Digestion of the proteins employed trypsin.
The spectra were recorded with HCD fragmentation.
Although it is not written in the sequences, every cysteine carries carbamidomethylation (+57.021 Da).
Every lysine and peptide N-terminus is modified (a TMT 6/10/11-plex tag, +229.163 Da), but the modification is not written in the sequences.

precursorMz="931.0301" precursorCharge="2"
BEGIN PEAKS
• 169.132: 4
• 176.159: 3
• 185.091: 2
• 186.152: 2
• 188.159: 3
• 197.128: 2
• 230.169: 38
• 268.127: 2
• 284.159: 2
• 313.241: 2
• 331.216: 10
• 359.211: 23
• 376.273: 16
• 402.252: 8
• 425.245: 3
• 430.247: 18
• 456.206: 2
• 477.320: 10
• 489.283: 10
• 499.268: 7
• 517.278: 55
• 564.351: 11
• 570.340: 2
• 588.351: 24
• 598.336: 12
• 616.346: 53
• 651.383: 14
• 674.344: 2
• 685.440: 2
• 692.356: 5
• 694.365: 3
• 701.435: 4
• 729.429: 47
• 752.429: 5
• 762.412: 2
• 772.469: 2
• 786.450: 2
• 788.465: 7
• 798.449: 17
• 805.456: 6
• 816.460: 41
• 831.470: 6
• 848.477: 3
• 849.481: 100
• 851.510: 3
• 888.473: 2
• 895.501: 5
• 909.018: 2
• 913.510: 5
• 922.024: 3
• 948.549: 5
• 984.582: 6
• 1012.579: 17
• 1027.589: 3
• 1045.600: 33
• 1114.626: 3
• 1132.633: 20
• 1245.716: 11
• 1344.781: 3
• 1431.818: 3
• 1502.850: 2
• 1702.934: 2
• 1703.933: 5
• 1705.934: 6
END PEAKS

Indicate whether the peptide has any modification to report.
No reportable modification.

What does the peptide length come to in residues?
A total of 14 residues.

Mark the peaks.
y1: 376.273
y2: 477.320
y3: 564.351
y4: 651.383
y5: 752.429
y6: 849.481
y7: 948.549
y8: 1045.600
y9: 1132.633
y10: 1245.716
y11: 1344.781
y12: 1431.818
y13: 1502.850
b1: 359.211
b2: 430.247
b3: 517.278
b4: 616.346
b5: 729.429
b6: 816.460
b7: 913.510
b8: 1012.579
y6-H2O: 831.470
y8-H2O: 1027.589
y9-H2O: 1114.626
b3-H2O: 499.268
b4-H2O: 598.336
b6-H2O: 798.449
b7-H2O: 895.501
a1: 331.216
a2: 402.252
a3: 489.283
a4: 588.351
a5: 701.435
a6: 788.465
a8: 984.582
precursor-H2O++: 922.024
PV-CO internal: 169.132
SP internal: 185.091
PV internal: 197.128
SPV internal: 284.159
cleaved tag: 230.169

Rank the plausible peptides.
EASVLSPVPTSSTK
Confidence: almost certain, 99%